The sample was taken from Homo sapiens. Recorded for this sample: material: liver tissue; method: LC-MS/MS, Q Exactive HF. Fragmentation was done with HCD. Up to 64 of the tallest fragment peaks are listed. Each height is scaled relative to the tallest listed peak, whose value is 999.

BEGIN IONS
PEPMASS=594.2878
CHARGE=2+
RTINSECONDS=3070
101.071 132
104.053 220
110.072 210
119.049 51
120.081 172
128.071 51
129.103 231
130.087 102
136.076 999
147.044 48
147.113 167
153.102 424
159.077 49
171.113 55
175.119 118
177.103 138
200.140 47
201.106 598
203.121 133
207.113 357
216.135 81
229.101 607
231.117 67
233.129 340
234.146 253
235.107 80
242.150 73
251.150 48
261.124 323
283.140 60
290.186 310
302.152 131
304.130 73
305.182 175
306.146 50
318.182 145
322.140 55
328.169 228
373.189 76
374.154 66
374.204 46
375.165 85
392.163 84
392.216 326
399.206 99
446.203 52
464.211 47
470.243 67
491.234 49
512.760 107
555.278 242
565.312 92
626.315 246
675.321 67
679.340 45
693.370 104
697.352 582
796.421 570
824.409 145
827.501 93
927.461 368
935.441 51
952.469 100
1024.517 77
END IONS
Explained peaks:
* 104.053 = immonium M
* 129.103 = y1-H2O
* 130.087 = y1-NH3
* 136.076 = immonium Y
* 147.113 = y1
* 159.077 = int(SA)
* 171.113 = int(VA)
* 201.106 = int(PM-CO)
* 203.121 = int(MV-CO)
* 207.113 = int(AY-CO)
* 216.135 = y2-H2O
* 229.101 = int(PM)
* 231.117 = int(MV)
* 233.129 = a2
* 234.146 = y2
* 235.107 = int(AY)
* 242.150 = int(VAA)
* 261.124 = b2
* 302.152 = int(MVA)
* 304.130 = int(AYS-H2O)
* 305.182 = y3
* 306.146 = int(AAY)
* 322.140 = int(AYS)
* 328.169 = int(PMV)
* 373.189 = int(MVAA)
* 374.154 = b3-H2O
* 374.204 = y4-H2O
* 392.163 = b3
* 392.216 = y4
* 399.206 = int(PMVA)
* 470.243 = int(PMVAA)
* 491.234 = b4
* 512.760 = y10²⁺
* 555.278 = y5
* 626.315 = y6
* 679.340 = y7-H2O
* 697.352 = y7
* 796.421 = y8
* 927.461 = y9
* 1024.517 = y10
Best hit: YPMVAAYSASK (0.90)
Modifications: none
Backbone bonds with an ion: 10 of 10
Source protein: 11-beta-hydroxysteroid dehydrogenase 1 (HSD11B1, P28845)
Protein positions: 177-187
Species: Homo sapiens
Observed mass: 1186.561 Da
Order not shown by the fragments: none